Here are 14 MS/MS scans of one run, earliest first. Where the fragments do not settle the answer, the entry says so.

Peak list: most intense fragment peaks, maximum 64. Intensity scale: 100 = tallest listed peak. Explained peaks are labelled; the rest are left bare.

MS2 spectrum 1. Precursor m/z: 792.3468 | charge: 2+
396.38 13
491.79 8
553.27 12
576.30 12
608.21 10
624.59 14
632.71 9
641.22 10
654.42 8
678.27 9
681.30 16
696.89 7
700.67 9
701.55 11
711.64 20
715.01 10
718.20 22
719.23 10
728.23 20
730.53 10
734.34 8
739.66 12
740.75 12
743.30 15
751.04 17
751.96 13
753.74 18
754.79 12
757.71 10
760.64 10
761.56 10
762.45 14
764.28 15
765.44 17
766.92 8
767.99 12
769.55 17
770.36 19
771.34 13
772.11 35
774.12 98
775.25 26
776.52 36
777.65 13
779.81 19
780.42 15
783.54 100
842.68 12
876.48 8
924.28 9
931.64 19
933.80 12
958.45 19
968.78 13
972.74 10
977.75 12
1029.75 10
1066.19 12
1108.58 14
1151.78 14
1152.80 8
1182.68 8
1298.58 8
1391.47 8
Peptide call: unassigned
Precursor neutral mass: 1582.679 Da

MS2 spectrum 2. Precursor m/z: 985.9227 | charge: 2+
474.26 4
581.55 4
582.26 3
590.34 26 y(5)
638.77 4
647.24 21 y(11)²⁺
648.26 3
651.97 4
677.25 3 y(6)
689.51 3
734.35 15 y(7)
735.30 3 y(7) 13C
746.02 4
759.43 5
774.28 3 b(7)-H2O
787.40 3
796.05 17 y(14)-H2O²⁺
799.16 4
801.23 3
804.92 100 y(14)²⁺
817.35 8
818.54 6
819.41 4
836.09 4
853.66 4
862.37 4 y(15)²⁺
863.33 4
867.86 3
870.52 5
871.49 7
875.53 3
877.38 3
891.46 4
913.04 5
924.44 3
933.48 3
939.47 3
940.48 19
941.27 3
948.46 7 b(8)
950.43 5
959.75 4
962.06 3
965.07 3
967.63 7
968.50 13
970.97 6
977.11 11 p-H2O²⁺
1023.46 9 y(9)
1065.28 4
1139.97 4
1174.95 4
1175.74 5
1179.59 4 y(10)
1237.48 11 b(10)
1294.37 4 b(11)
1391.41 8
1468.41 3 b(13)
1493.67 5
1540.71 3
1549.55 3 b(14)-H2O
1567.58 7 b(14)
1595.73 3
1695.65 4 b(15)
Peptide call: SC[+57.0215]DSLN[+0.9840]NRC[+57.0215]EGSSVQTR
Match confidence: 0.75
Not ruled out: SC[+57.0215]DSLNN[+0.9840]RC[+57.0215]EGSSVQTR, 0.25
Precursor neutral mass: 1969.831 Da

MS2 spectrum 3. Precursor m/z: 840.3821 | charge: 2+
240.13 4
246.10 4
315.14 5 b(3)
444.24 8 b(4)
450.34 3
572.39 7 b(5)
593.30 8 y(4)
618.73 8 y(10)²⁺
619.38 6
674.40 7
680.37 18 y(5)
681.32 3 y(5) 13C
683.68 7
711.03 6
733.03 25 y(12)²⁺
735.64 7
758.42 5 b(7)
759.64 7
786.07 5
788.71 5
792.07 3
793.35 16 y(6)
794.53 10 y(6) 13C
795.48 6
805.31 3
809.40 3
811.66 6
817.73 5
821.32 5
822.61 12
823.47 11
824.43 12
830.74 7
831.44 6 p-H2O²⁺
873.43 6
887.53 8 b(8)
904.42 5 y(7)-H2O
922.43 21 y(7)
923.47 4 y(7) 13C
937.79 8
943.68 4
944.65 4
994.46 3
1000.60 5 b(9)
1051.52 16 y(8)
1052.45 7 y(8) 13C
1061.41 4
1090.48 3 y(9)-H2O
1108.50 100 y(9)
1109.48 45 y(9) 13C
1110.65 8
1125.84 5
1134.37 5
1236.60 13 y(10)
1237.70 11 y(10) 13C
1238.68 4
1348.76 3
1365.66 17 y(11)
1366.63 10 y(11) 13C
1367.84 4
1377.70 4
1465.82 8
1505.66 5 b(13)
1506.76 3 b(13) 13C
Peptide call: [+57.0215]-SAVEKGEELSC[+57.0215]EER
Match confidence: 0.70
Not ruled out: something unlisted, 0.30
Precursor neutral mass: 1678.750 Da

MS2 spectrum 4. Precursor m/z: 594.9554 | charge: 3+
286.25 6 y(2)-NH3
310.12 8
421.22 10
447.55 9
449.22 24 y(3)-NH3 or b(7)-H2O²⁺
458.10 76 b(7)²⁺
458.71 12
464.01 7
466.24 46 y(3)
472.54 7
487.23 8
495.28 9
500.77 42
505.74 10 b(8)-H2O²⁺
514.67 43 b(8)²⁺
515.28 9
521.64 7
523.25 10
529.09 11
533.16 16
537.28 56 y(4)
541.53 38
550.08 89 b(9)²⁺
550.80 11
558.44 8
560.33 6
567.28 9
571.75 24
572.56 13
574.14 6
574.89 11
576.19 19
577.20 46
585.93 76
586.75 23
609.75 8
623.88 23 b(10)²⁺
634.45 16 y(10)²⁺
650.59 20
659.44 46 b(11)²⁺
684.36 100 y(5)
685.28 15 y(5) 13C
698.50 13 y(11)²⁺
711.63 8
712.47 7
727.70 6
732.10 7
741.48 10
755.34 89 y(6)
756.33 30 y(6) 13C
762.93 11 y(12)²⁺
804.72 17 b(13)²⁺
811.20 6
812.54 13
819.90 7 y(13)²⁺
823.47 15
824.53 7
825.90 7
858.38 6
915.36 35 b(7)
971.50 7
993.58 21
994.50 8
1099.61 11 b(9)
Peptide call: [+57.0215]-SNEQRQDIAFAYQR
Match confidence: 0.85
Not ruled out: something unlisted, 0.15
Modifications: carbamidomethylation on the N-terminus | Explained intensity: 55% | Precursor neutral mass: 1781.844 Da

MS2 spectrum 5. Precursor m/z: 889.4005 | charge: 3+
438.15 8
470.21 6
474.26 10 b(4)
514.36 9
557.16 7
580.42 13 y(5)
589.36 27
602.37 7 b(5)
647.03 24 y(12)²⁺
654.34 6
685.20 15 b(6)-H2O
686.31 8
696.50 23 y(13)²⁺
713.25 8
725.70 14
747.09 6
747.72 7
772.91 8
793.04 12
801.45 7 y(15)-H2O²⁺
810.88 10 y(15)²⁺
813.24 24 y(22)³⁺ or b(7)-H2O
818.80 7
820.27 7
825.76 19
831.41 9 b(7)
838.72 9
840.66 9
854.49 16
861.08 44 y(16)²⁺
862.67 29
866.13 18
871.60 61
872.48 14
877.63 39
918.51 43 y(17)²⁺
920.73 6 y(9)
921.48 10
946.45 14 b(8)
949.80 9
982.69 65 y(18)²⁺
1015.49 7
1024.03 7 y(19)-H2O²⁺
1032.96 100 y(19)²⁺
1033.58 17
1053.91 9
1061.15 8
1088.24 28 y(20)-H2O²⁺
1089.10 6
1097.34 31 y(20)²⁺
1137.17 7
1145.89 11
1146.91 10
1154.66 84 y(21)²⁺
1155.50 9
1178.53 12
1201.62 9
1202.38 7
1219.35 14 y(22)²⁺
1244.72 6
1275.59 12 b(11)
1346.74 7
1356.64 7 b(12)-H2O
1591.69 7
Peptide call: [+57.0215]-DGEDQTQDTEVVDTRPAGDGTFQK
Match confidence: 0.65
Not ruled out: D[+57.0215]GEDQTQDTEVVDTRPAGDGTFQK, 0.05; something unlisted, 0.30
Precursor neutral mass: 2665.180 Da

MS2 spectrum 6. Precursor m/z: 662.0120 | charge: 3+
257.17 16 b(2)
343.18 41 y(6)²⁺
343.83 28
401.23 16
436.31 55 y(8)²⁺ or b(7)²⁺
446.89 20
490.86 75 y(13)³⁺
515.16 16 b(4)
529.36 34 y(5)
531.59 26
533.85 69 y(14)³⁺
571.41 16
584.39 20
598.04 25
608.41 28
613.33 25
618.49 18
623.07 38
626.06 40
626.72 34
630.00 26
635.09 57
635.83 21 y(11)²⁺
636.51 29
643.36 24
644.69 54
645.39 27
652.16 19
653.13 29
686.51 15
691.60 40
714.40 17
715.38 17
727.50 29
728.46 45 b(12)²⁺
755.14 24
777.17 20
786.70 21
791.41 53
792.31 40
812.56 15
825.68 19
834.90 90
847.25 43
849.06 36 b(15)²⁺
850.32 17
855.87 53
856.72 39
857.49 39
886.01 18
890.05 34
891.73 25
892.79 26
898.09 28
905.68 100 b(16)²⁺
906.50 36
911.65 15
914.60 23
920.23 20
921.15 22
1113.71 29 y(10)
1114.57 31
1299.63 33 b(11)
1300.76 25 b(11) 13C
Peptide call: [+57.0215]-AQEEAERLEADRVAALR
Match confidence: 0.70
Not ruled out: something unlisted, 0.30
Precursor neutral mass: 1983.014 Da

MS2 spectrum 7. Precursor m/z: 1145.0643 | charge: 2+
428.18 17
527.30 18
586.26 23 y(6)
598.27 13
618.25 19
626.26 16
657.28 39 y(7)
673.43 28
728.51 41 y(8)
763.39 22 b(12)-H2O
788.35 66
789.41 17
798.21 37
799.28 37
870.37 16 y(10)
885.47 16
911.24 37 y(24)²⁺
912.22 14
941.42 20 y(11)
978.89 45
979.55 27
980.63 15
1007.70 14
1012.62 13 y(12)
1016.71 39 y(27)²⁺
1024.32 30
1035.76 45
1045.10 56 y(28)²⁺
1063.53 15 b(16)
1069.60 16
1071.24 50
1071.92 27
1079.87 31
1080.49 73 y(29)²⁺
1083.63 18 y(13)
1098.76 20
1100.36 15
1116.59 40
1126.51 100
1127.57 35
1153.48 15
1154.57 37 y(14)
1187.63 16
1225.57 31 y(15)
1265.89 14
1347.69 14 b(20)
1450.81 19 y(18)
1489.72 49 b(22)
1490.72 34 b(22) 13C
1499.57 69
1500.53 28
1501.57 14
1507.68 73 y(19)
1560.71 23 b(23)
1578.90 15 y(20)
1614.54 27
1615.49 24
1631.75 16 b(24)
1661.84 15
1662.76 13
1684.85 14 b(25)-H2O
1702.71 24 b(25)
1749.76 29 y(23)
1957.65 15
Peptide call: GAAGPGGAGGGAGPGAAAAAAAAAAGPGAER as its M+1 isotope
Match confidence: 0.99
Modifications: none | Explained intensity: 43% | Precursor neutral mass: 2288.114 Da (M+1 peak)

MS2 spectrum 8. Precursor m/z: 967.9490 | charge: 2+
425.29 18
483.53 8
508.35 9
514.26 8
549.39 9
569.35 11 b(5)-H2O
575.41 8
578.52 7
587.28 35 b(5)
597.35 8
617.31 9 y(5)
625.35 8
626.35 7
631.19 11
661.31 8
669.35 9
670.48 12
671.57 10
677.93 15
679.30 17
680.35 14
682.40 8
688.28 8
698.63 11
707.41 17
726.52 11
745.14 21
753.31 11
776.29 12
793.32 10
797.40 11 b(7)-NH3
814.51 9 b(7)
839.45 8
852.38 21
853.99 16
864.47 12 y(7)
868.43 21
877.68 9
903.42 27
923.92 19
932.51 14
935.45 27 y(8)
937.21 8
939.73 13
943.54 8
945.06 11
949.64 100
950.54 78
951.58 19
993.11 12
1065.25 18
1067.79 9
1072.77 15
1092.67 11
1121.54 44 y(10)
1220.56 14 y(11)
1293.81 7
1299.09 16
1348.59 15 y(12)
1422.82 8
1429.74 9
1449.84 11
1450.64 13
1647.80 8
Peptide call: [+57.0215]-SPFVVQVGEAC[+57.0215]SPNAC[+57.0215]R
Match confidence: 0.35
Not ruled out: something unlisted, 0.65
Precursor neutral mass: 1933.883 Da

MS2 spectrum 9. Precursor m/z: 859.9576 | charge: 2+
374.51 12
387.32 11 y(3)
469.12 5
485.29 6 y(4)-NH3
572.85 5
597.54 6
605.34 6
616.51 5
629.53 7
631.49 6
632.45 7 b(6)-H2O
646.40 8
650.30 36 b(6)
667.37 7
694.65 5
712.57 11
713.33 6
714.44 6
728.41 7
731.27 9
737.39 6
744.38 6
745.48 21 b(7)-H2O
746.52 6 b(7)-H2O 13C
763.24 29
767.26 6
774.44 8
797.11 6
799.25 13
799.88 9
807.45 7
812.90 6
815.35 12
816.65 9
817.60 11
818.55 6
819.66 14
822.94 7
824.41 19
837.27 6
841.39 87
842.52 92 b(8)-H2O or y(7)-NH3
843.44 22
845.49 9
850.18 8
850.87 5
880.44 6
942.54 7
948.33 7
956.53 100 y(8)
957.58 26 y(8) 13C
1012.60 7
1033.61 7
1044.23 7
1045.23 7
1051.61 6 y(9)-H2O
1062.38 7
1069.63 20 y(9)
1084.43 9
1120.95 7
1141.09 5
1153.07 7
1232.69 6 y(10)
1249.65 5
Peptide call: [+57.0215]-IATSGYLPTQQDVLR
Match confidence: 0.35
Not ruled out: something unlisted, 0.65
Precursor neutral mass: 1717.901 Da

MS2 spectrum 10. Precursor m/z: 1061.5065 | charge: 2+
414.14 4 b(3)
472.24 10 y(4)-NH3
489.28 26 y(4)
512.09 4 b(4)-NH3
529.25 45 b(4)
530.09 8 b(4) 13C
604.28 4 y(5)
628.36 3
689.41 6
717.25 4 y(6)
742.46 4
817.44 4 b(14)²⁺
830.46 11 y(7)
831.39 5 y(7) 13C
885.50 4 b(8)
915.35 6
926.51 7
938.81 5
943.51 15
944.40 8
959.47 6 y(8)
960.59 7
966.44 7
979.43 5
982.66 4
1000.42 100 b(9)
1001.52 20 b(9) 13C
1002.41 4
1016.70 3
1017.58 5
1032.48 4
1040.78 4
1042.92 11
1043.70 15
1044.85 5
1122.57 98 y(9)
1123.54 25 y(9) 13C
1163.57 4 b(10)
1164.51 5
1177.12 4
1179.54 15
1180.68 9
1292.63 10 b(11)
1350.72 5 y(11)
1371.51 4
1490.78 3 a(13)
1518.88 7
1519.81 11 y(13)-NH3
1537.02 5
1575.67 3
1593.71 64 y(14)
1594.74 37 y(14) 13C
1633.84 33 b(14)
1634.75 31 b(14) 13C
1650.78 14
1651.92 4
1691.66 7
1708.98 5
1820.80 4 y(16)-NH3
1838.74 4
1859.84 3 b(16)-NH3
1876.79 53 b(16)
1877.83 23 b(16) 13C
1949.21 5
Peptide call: [+57.0215]-RAEDGSVIDYELIDQDAR
Match confidence: 0.70
Not ruled out: something unlisted, 0.30
Precursor neutral mass: 2120.998 Da

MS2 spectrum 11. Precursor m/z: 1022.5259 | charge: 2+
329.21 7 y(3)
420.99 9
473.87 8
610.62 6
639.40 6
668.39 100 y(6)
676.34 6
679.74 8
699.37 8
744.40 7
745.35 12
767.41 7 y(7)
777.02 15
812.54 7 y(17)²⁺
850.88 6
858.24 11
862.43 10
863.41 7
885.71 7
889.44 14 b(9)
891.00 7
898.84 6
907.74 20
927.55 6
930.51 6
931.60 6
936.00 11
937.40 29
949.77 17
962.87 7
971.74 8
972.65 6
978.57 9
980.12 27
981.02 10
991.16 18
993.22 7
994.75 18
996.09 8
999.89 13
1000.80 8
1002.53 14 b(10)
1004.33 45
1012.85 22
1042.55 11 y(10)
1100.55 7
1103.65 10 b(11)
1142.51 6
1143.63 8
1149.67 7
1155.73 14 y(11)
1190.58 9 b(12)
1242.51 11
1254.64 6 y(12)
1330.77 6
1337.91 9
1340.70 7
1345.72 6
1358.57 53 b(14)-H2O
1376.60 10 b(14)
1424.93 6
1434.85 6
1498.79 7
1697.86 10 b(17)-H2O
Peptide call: [+57.0215]-FDTGSGPAVLTSSVPIEPGR
Match confidence: 0.70
Not ruled out: something unlisted, 0.30
Precursor neutral mass: 2043.037 Da

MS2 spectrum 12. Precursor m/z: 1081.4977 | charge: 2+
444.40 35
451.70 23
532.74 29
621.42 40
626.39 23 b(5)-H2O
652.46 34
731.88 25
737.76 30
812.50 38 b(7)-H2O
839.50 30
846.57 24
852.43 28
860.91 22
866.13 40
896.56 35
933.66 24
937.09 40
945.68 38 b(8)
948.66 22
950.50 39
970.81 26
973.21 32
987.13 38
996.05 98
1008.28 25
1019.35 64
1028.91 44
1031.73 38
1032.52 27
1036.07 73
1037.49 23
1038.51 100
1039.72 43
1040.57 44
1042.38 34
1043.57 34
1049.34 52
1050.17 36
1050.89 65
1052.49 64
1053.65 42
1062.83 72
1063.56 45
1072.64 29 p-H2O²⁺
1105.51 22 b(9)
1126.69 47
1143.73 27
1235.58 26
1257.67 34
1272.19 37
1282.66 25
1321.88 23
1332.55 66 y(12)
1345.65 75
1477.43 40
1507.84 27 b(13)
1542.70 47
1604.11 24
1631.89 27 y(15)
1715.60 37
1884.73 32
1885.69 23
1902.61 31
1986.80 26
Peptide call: C[+57.0215]QEILSVDC[+57.0215]SSNNPAQVQL
Match confidence: 0.65
Not ruled out: something unlisted, 0.35
Precursor neutral mass: 2160.981 Da

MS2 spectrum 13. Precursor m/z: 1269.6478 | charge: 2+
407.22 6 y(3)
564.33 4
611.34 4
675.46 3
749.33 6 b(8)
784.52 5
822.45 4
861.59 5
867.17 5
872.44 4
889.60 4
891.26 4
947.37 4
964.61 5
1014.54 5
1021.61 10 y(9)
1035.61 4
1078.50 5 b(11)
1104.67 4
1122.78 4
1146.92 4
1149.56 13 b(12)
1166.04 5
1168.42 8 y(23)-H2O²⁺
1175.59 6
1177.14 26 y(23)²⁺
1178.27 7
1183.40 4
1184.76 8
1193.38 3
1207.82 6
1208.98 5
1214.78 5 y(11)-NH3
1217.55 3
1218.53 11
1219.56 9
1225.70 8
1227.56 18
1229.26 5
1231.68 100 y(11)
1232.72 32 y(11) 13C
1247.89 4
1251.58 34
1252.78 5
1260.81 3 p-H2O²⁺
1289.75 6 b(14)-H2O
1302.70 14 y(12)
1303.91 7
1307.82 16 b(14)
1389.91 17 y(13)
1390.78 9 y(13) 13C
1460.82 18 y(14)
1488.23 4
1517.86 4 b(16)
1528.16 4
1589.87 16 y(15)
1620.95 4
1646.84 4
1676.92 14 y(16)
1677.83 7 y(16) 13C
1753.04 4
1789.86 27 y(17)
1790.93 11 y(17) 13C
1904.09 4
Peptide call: ANPANPAILSEASAPISQDGNLYPK
Match confidence: 0.90
Modifications: none | Explained intensity: 61% | Precursor neutral mass: 2537.281 Da

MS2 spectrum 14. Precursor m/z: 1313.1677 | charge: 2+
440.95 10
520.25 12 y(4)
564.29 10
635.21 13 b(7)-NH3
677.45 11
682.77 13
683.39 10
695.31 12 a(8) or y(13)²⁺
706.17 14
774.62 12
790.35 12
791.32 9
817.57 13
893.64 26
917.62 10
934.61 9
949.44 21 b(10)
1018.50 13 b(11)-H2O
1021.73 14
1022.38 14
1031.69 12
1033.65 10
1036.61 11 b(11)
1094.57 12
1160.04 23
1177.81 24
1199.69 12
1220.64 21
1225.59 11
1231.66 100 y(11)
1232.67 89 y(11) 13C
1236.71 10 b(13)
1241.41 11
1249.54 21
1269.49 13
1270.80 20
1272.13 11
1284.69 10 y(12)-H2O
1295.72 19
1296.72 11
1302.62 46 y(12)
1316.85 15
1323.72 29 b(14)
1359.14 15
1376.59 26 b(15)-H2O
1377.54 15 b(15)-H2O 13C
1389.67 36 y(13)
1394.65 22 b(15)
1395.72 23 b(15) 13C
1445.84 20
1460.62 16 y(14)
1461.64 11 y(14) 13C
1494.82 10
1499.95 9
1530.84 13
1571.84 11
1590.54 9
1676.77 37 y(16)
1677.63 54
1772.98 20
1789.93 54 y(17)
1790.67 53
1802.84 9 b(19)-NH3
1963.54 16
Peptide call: SANPANPAILSEASAPISQDGNLYPK
Match confidence: 0.90
Modifications: none | Explained intensity: 48% | Precursor neutral mass: 2624.321 Da

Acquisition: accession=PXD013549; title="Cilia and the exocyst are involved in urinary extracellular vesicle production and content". Sample origin: Canis lupus familiaris. The sample: strain: MDCK; material: extracellular vesicles from conditioned medium; medium: MEM with 5% exosome-depleted FBS; extract: ultracentrifugation pellet, tryptic digest. The peptides result from digestion with trypsin. Instrument of acquisition: LTQ Orbitrap Elite. Fragments were measured at unit resolution, so match them within 0.5 m/z.